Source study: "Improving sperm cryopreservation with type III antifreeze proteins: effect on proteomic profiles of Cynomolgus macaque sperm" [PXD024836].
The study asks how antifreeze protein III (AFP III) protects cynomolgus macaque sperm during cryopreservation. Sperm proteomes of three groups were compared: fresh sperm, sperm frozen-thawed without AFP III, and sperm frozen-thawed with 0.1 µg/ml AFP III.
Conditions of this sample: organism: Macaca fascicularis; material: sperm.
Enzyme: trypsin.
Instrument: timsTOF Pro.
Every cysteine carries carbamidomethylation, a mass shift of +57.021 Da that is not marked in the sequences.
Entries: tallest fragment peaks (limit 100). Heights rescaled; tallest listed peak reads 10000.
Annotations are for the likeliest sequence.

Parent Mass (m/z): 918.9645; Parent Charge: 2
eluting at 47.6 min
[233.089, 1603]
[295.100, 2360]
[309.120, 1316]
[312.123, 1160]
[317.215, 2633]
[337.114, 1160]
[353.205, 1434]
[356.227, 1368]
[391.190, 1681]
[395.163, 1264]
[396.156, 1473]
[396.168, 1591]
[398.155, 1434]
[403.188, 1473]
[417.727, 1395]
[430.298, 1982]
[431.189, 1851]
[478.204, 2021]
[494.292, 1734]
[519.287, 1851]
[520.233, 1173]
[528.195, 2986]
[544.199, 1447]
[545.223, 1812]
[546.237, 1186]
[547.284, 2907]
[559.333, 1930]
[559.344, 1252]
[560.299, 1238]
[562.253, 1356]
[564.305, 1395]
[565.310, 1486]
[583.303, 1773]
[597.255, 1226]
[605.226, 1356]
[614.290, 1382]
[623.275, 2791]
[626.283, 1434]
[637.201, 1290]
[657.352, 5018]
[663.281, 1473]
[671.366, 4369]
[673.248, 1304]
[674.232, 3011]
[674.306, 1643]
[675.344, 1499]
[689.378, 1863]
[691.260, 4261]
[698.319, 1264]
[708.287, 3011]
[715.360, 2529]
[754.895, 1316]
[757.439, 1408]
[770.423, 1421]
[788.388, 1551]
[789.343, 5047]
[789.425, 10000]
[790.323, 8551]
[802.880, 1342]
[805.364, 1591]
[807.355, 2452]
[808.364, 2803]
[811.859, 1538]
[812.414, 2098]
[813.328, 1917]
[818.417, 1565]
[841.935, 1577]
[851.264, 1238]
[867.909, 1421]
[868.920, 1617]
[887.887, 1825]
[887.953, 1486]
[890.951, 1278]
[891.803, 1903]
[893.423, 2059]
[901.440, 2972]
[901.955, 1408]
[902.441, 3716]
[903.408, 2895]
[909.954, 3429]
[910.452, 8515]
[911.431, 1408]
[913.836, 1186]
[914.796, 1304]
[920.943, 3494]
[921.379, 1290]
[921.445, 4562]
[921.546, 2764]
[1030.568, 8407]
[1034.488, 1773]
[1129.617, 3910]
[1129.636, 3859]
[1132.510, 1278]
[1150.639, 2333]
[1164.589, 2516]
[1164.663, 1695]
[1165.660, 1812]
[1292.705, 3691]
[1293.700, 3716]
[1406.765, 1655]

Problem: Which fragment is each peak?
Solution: 317.22 -> y3, 430.30 -> y4, 559.34 -> y5, 789.43 -> y7, 1030.57 -> y9, 1129.64 -> y10, 1292.71 -> y11, 1406.77 -> y12, 818.42 -> y14++, 431.19 -> b5, 545.22 -> b6, 708.29 -> b7, 807.36 -> b8, 671.37 -> y6-NH3, 312.12 -> b4-H2O, 528.20 -> b6-NH3, 691.26 -> b7-NH3, 789.34 -> b8-H2O, 790.32 -> b8-NH3, 902.44 -> b9-H2O, 903.41 -> b9-NH3, 1132.51 -> b11-NH3, 403.19 -> a5, 909.95 -> prec-H2O++, 910.45 -> prec-NH3++, 1293.70 -> y11 iso1

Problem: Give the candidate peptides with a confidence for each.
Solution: GGSQTNYVLQTEELVAK (confidence 99%)

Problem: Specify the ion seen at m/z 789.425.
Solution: The signal at m/z 789.425 corresponds to y7, namely the last 7 residues (TEELVAK), charge 1+.

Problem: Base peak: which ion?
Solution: The peak at m/z 789.425 belongs to y7, i.e. the last 7 residues (TEELVAK), charge 1+.